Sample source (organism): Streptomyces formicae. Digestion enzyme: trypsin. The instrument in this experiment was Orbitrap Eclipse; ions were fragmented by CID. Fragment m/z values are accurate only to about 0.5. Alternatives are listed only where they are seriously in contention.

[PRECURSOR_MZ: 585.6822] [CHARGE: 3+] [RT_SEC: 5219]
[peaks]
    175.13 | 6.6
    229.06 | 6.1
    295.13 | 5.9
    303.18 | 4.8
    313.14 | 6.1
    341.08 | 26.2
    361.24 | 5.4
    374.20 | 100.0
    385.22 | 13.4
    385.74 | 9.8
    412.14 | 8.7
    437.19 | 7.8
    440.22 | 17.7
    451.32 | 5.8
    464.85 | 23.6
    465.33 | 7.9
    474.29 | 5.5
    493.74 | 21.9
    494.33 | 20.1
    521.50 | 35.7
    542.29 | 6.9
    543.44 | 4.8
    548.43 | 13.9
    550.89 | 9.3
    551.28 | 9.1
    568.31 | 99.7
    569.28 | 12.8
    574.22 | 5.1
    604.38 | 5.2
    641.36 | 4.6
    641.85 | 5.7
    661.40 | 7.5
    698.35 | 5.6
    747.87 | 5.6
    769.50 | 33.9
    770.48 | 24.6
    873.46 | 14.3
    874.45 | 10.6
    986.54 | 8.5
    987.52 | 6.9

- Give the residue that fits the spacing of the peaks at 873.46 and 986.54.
  Measured gap 113.08 versus residue mass 113.08: a match to leucine or isoleucine (L/I).

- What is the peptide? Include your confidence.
  1) [TMTpro]-ELGGPDLPVVLVSR, probability 99%

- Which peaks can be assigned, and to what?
  175.13 (y1) | 361.24 (y3) | 474.29 (y4) | 769.50 (y7) | 385.22 (y7^2) | 604.38 (b3) | 873.46 (b6) | 986.54 (b7) | 493.74 (b7^2) | 542.29 (b8^2) | 641.36 (b10^2)